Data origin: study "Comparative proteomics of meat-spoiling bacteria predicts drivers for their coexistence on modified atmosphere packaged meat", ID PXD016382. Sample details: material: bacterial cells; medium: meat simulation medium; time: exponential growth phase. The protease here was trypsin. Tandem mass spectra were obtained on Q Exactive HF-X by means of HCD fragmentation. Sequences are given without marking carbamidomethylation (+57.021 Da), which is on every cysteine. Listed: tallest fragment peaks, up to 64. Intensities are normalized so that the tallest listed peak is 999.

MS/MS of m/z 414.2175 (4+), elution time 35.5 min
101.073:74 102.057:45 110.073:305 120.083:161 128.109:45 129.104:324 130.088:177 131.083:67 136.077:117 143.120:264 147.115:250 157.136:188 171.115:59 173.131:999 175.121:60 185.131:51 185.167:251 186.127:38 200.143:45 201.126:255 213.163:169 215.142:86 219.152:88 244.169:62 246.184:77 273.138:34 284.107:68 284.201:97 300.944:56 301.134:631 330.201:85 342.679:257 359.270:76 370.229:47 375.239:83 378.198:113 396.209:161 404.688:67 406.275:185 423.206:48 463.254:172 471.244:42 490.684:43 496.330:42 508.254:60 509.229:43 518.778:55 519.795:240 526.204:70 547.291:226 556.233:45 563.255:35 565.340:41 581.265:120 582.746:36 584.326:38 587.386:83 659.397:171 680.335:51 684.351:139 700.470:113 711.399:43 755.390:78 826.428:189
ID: LEGSYHGHDDALLVK
Certainty: fairly high, 90%
Elemental formula: C73H112N20O24; Monoisotopic mass: 1652.8158 Da; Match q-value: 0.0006; Measured neutral mass: 1652.841 Da; Residues the ladder does not order: L1-E2, G3-D10, A11-L12
Labelled peaks:
102.057 immonium E
110.073 immonium H
129.104 y1-H2O
130.088 y1-NH3
136.077 immonium Y
147.115 y1
215.142 a2
246.184 y2
359.270 y3
471.244 y13^3
556.233 b10^2
582.746 b11-H2O^2